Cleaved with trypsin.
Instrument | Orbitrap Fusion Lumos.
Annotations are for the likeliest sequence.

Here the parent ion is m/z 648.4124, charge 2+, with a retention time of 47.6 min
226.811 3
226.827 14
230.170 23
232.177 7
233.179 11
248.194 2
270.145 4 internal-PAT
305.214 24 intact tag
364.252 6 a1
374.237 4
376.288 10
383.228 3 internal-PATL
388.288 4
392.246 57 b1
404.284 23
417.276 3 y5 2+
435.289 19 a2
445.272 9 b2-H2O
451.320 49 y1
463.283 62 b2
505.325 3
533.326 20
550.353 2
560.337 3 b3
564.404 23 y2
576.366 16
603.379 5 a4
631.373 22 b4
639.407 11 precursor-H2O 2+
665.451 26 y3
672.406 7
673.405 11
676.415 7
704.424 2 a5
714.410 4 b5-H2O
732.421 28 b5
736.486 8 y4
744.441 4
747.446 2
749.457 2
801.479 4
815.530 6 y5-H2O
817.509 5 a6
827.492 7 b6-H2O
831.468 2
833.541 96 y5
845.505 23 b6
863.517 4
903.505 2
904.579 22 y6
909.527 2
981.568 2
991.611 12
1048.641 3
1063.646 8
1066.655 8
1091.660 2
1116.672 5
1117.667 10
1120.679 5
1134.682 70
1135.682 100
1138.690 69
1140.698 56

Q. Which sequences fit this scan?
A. {"[TMTpro]-SAPATLK[TMTpro]": 0.99}

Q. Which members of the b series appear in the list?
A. b1, b2, b3, b4, b5 and b6.

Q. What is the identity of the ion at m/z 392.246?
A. At m/z 392.246 the ion is b1, which denotes the first residue (S), charge 1+.

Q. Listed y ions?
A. y1, y2, y3, y4, y5 and y6.